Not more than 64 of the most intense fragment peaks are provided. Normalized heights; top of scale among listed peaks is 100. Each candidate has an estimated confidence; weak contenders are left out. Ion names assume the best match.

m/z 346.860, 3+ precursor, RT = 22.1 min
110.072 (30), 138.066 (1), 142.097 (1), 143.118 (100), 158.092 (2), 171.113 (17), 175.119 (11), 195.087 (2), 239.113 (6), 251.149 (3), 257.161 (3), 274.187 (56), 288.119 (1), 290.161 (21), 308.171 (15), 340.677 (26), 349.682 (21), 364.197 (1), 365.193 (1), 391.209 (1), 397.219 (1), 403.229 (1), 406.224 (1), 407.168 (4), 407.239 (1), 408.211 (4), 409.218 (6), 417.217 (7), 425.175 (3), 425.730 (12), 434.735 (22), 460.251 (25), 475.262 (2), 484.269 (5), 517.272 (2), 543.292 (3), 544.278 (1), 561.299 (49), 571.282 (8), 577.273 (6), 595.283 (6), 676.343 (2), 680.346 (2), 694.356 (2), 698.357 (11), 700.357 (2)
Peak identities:
y1 175.119
y2 274.187
y3 403.229
y4 460.251
y5 561.299
y6 698.357
y6++ 349.682
y7++ 406.224
y8++ 434.735
y8+++ 290.161
y9++ 484.269
b2 171.113
y1-NH3 158.092
y2-NH3 257.161
y5-H2O 543.292
y5-NH3 544.278
y6-H2O 680.346
y6-H2O++ 340.677
y7-H2O++ 397.219
y8-H2O++ 425.730
y9-H2O++ 475.262
a2 143.118
internal HT 239.113
internal LH 251.149
internal TGE 288.119
internal GLH 308.171
internal VGLH 407.239
internal GLHT 409.218
internal HTGE 425.175
imm H 110.072
Putative IDs: {"AVGLHTGEVR": "99%"}
Modified residues: none; Formula: C44H75N15O14; Theoretical neutral mass: 1037.5618 Da; Observed mass: 1037.558 Da

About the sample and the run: This one is from Homo sapiens. Fragmentation: HCD.